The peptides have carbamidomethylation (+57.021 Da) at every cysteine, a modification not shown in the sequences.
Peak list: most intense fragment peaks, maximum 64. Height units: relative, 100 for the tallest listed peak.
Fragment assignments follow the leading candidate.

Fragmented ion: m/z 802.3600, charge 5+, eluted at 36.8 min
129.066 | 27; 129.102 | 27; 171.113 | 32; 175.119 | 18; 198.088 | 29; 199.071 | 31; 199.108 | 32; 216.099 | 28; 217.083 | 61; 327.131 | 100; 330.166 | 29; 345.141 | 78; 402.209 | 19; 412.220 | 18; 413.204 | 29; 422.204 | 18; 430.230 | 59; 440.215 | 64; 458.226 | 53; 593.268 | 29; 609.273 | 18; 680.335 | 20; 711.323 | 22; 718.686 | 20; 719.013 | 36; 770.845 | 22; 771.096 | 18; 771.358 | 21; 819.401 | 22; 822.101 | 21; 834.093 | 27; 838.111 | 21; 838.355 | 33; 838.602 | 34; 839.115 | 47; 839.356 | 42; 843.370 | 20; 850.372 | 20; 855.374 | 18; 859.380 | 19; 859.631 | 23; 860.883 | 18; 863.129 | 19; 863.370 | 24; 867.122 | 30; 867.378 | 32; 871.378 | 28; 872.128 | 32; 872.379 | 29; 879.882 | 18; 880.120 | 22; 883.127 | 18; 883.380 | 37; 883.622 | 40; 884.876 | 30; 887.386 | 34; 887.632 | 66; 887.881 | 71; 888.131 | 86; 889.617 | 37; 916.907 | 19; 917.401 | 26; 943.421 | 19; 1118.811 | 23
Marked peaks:
y1	175.119
y5	593.268
y7++	402.209
y19+++	680.335
y20+++	718.686
y25+++	943.421
b2	129.066
b3	216.099
b4	345.141
b5	458.226
b3-H2O	198.088
b4-H2O	327.131
b5-H2O	440.215
a5	430.230
internal-SEL	330.166
Possible sequences:
#1 GASELPTPCHECREDNDGEGHARPQSGMKPLTEGMR at M+1 [80%]
#2 GASELPTPCHECREDN[+0.9840]DGEGHARPQSGMKPLTEGMR [5%]
#3 something unlisted [15%]

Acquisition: The origin of the sample is Homo sapiens. The sample was digested using trypsin. The data were collected using HCD fragmentation.